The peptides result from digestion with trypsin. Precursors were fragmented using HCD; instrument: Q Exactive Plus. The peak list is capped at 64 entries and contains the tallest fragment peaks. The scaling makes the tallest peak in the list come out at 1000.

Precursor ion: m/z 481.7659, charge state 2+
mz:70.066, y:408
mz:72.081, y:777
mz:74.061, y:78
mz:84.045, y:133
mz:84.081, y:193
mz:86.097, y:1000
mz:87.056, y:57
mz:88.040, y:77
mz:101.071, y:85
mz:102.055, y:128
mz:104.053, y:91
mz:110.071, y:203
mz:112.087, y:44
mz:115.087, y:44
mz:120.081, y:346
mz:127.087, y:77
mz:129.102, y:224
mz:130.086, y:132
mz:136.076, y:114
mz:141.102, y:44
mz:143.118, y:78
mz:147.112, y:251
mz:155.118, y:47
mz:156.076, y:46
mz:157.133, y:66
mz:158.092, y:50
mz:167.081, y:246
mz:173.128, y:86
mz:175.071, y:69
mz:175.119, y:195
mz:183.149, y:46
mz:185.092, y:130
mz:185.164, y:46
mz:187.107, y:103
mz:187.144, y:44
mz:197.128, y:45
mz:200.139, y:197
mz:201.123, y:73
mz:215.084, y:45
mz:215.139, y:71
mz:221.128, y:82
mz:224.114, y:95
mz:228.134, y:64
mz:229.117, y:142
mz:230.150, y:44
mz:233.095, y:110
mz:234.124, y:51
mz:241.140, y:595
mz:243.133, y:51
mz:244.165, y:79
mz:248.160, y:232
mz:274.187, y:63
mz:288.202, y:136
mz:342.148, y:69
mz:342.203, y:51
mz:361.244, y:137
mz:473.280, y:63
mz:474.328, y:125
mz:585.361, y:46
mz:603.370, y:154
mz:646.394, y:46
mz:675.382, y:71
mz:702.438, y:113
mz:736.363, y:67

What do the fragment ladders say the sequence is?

The 2+ precursor ion, m/z 481.7659, has neutral mass 961.517 Da.

The y series goes from the C-terminus, and its starting value is water plus a proton (19.018):
y1 147.112: +128.094 = K
y2 248.160: +101.048 = T
y3 361.244: +113.084 = L/I
y4 474.328: +113.084 = L/I
y5 603.370: +129.042 = E
y6 702.438: +99.068 = V
Step from the final y ion to the whole peptide (MH+): 260.09 = a gap that fits E + M (order open)

These steps get as far as [gap 260.09]VELLTK, leaving the gaps open. Any L could be I.

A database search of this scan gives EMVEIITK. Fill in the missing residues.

260.09: EM, 260.083 by calculation
The whole peptide comes to 961.515 Da, against 961.517 measured.

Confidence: very strong
Peak identities:
- y1, 147.112
- y2, 248.160
- y3, 361.244
- y4, 474.328
- y5, 603.370
- y6, 702.438
- y1-H2O, 129.102
- y1-NH3, 130.086
- y2-H2O, 230.150
- y5-H2O, 585.361
- b3-H2O, 342.148
- a1, 102.055
- a2, 233.095
- internal-VEI, 342.203
- imm(V), 72.081
- imm(T), 74.061
- imm(E-H2O), 84.045
- imm(K-NH3), 84.081
- imm(L/I), 86.097
- imm(M), 104.053